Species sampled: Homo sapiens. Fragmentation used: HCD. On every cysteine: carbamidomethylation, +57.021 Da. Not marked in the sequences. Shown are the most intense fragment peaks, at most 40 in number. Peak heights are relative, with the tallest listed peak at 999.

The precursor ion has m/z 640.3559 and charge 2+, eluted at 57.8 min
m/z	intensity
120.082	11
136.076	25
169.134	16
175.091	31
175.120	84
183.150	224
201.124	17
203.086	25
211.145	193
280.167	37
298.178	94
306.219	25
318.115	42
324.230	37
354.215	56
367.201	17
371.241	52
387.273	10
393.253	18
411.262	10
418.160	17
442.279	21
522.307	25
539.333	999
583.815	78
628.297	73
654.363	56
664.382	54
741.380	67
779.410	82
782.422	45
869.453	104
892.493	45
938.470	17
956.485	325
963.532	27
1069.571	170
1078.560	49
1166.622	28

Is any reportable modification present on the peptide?
None.

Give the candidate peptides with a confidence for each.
{"LPLSSQDPAPVR": 0.99}

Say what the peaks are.
539.333 y(5)
956.485 y(9)
183.150 a(2)
211.145 b(2)
1069.571 y(10)
869.453 y(8)
298.178 internal PLS
175.120 y(1)
583.815 y(11)(2+)
628.297 internal PLSSQD
741.380 b(7)
354.215 y(3)-17
654.363 y(6)
371.241 y(3)
782.422 y(7)
324.230 b(3)
280.167 internal PLS-18
1166.622 y(11)
306.219 b(3)-18
522.307 y(5)-17
442.279 y(4)
393.253 b(4)-18
201.124 internal LS
938.470 y(9)-18
418.160 internal SSQD
411.262 b(4)

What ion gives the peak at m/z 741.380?
m/z 741.380 is labelled b(7), which refers to the first 7 residues (LPLSSQD), charge 1+.

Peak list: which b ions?
b2, b3, b4 and b7.

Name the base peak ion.
That's y(5) at m/z 539.333, in other words the last 5 residues (PAPVR), charge 1+.

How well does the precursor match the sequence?
Referenced to the computed m/z of 640.3539, the error is +3.2 ppm.